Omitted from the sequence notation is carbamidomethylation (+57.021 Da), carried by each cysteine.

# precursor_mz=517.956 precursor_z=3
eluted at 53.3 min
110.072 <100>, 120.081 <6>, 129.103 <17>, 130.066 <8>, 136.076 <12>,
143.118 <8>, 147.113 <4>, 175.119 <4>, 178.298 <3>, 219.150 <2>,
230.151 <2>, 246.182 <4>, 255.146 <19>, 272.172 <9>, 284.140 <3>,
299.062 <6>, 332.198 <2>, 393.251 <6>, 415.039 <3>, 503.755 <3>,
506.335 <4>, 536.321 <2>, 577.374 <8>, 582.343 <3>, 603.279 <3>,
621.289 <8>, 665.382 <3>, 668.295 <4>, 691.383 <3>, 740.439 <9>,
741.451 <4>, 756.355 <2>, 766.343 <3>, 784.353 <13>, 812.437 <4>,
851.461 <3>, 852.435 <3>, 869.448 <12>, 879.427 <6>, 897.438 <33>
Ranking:
- GLKPWTQ[+0.9840]YAIFVK, 99%
Modified residues: deamidation on Q7
Elemental formula: C77H114N16O18
Monoisotopic mass: 1550.8497 Da
Matched intensity: 26%
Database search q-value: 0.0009
Source protein: Insulin receptor (INSR, P06213)
Order not fixed by the main ion series: G1-L2, K3-W5, T6-Q7
Matched peaks: 120.081 [F immonium], 129.103 [y1-H2O], 136.076 [Y immonium], 143.118 [a2], 147.113 [y1], 246.182 [y2], 332.198 [AIF internal], 393.251 [y3], 506.335 [y4], 577.374 [y5], 582.343 [b5], 665.382 [b6-H2O], 691.383 [y11++], 740.439 [y6], 812.437 [b7]

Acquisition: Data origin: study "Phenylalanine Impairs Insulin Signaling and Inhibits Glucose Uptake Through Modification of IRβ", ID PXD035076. Taxonomy: Homo sapiens. The sample: strain: HepG2; material: cells; genotype: ectopic expression of FLAG-tagged insulin receptor; extract: anti-FLAG immunoprecipitation of insulin receptor, on-bead trypsin digest. The proteins were cleaved with trypsin. Mass spectrometer: Orbitrap Fusion Lumos. Fragmentation method: HCD.